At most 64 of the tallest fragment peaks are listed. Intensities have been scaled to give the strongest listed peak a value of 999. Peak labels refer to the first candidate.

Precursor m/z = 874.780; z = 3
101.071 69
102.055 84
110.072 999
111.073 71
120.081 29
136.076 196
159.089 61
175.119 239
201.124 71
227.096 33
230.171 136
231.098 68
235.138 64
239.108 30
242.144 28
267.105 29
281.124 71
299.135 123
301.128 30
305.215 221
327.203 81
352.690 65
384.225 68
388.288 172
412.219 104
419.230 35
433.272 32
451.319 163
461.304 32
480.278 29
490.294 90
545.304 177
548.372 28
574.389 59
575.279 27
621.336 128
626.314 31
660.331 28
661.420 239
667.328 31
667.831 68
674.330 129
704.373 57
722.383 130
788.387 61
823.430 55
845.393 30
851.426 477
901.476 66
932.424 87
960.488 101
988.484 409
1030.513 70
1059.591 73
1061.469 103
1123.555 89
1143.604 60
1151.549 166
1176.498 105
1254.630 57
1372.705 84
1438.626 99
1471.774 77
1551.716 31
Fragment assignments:
mz,ion
175.12,y1
545.30,y4
660.33,y5
788.39,y6
901.48,y7
1030.51,y8
1143.60,y9
1372.71,y11
1471.77,y12
433.27,b2
490.29,b3
621.34,b4
722.38,b5
851.43,b6
988.48,b7
1151.55,b8
1254.63,y10-NH3
704.37,b5-H2O
667.33,b10-H2O++
823.43,a6
960.49,a7
1123.56,a8
201.12,internal VT
231.10,internal TE
301.13,internal HY
101.07,Q immonium
102.06,E immonium
110.07,H immonium
136.08,Y immonium
305.22,intact tag
111.07,H immonium 13C
Interpretation: [TMTpro]-GAGMTEHYVTQLELQDLQER, probability 99%
PTMs: a TMTpro tag on the N-terminus | Chemical formula: C106[13C]7H181N29[15N]2O38S | Calculated mass: 2621.3080 Da | Explained intensity: 65% | Bonds covered: 15 of 19 | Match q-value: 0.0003 | Organism: Homo sapiens | Precursor neutral mass: 2621.318 Da | Order not fixed by the main ion series: G1-A2, T10-Q11, L17-E19

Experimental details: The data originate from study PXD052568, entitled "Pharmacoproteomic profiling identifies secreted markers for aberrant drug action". The sample analysed here came from Homo sapiens. Conditions of this sample: strain: HepaRG. Proteolysis was carried out with trypsin.